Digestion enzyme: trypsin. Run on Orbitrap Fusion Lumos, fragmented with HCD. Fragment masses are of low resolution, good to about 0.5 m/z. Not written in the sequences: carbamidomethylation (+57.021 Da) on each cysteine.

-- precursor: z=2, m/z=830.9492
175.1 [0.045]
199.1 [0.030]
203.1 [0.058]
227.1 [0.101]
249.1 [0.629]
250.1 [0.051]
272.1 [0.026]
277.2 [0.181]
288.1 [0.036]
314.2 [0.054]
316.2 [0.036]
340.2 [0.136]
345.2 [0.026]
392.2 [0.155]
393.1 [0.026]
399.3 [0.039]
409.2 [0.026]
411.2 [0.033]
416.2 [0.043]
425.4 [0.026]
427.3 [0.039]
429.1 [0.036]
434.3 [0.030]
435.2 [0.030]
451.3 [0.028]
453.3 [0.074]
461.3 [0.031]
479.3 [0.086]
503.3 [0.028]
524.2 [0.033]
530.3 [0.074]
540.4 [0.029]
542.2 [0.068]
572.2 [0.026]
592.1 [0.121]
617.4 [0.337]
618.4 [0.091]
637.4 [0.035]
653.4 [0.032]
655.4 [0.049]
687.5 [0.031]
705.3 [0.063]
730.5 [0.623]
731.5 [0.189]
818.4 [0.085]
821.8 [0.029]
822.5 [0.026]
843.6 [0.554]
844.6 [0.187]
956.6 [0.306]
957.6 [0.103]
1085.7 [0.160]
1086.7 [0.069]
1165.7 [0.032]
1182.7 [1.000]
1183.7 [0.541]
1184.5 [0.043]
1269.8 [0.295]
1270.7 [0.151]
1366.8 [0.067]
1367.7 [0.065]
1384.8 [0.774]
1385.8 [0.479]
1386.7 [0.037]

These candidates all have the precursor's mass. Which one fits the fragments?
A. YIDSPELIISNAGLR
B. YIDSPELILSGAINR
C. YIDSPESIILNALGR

Candidate A.

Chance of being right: 0.99
Peak labels: 1182.7 -> y11, 1384.8 -> y13, 249.1 -> a2, 730.5 -> y7, 843.6 -> y8, 1183.7 -> y11 iso1, 1385.8 -> y13 iso1, 617.4 -> y6, 956.6 -> y9, 1269.8 -> y12, 731.5 -> y7 iso1, 844.6 -> y8 iso1, 277.2 -> b2, 1085.7 -> y10, 392.2 -> b3, 1270.7 -> y12 iso1, 592.1 -> y11++, 957.6 -> y9 iso1, 618.4 -> y6 iso1, 479.3 -> b4, 818.4 -> b7, 530.3 -> y5, 1086.7 -> y10 iso1, 1366.8 -> y13-H2O, 705.3 -> b6, 175.1 -> y1, 416.2 -> y4, 399.3 -> y4-NH3, 288.1 -> y2, 1165.7 -> y11-NH3, 461.3 -> b4-H2O, 451.3 -> a4, 345.2 -> y3, 393.1 -> b3 iso1